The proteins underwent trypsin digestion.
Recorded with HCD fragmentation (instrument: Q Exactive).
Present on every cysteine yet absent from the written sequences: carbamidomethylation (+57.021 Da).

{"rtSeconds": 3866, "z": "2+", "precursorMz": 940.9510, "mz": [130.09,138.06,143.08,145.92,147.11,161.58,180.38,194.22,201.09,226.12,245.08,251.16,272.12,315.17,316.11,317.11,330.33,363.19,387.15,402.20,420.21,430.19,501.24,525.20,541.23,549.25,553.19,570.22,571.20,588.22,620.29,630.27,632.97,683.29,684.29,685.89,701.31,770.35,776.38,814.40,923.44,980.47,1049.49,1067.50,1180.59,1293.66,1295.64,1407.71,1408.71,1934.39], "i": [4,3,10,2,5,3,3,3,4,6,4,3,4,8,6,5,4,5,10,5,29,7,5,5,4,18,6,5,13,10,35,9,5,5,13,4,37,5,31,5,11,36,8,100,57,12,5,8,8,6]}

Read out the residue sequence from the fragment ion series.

The precursor at m/z 940.9510, charge 2+, has a neutral mass of 1879.887 Da.

Reading the y ions from the C-terminus, with water plus a proton (19.018) as the start:
y1 147.11: +128.09 = K
y3 363.19: +216.08 = a gap that may be D + T, or E + S (this step gives no order)
y4 420.21: +57.02 = G
y5 549.25: +129.04 = E
y6 620.29: +71.04 = A
y? 776.38: +156.09 = a gap that may be R, or G + V (this step gives no order)
y? 923.44: +147.06 = F
y? 980.47: +57.03 = G
y? 1067.50: +87.03 = S
y? 1180.59: +113.09 = L/I
y? 1293.66: +113.07 = L/I
y? 1407.71: +114.05 = N
Gap from the last y ion to MH+: 473.18 = a gap of unknown composition

The b ions, taken from the N-terminus, build up from a proton (1.007):
b2 143.08: +142.07 = maybe A + A
b3 272.12: +129.04 = E
b4 387.15: +115.03 = D
b6 588.22: +201.07 = a gap that may be N + S (this step gives no order)
b7 701.31: +113.09 = L/I
b8 814.40: +113.09 = L/I

Given the precursor mass, the b ion at 387.15 and the y ion at 1407.71 break bonds that are 87.04 apart: S

Combined: (142.07 Da)EDSNLLSGF(156.09 Da)AEG(216.08 Da)K. These steps give only the mass of each gap. Read L as L or I.

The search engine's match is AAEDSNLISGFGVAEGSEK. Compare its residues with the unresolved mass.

AA weighs 142.074, for the gap of 142.07.
GV weighs 156.090, for the gap of 156.09.
SE weighs 216.075, for the gap of 216.08.
The whole peptide comes to 1879.880 Da, against 1879.887 measured.

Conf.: 99%
Identified fragments: 1067.50: y11 | 1180.59: y12 | 701.31: b7 | 980.47: y10 | 620.29: y6 | 776.38: y8 | 420.21: y4 | 549.25: y5 | 571.20: b6-NH3 | 684.29: b7-NH3 | 1293.66: y13 | 923.44: y9 | 588.22: b6 | 387.15: b4 | 143.08: b2 | 1408.71: y14 13C | 1049.49: y11-H2O | 1407.71: y14 | 315.17: internal SNL | 430.19: internal DSNL | 316.11: internal AED | 402.20: y4-H2O | 814.40: b8 | 363.19: y3 | 570.22: b6-H2O | 147.11: y1 | 317.11: internal DSN | 245.08: internal ED | 201.09: internal AE | 272.12: b3 | 130.09: y1-NH3